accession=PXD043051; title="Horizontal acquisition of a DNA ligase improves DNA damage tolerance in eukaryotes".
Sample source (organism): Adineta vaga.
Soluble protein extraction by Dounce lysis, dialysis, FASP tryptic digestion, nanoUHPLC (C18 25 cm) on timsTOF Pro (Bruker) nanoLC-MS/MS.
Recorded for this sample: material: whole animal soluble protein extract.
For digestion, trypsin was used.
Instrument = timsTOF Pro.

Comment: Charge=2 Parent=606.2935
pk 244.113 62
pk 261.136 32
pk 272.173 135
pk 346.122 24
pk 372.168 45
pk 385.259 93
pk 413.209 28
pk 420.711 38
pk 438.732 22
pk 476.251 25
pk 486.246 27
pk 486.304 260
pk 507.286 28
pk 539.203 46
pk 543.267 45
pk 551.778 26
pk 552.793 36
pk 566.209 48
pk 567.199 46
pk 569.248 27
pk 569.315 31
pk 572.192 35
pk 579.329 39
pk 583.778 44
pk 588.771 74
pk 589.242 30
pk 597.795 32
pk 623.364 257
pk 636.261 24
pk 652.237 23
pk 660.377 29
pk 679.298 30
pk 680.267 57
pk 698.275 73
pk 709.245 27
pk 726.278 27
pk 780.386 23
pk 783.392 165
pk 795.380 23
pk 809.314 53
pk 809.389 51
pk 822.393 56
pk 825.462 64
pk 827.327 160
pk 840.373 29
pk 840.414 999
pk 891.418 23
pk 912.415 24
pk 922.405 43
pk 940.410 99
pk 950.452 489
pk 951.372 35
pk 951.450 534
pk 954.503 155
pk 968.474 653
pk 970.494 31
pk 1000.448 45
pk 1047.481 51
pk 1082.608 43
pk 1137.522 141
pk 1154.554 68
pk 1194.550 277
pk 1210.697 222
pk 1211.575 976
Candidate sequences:
* GWQGC[Carbamidomethyl]HTLPR	0.99
Chemical formula: C52H78N18O14S
Theoretical neutral mass: 1210.5666 Da
Error: +4.9 ppm
Intensity explained: 65%
Bonds covered: 8 of 9
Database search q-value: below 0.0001
Ion assignments: 272.173 [y2]; 372.168 [b3]; 385.259 [y3]; 420.711 [y7^2]; 486.304 [y4]; 572.192 [b5-NH3]; 623.364 [y5]; 709.245 [b6-NH3]; 726.278 [b6]; 783.392 [y6]; 809.314 [b7-H2O]; 827.327 [b7]; 840.414 [y7]; 912.415 [a8]; 922.405 [b8-H2O]; 940.410 [b8]; 951.450 [y8-NH3]; 968.474 [y8]; 1137.522 [y9-NH3]; 1154.554 [y9]; 1211.575 [parent]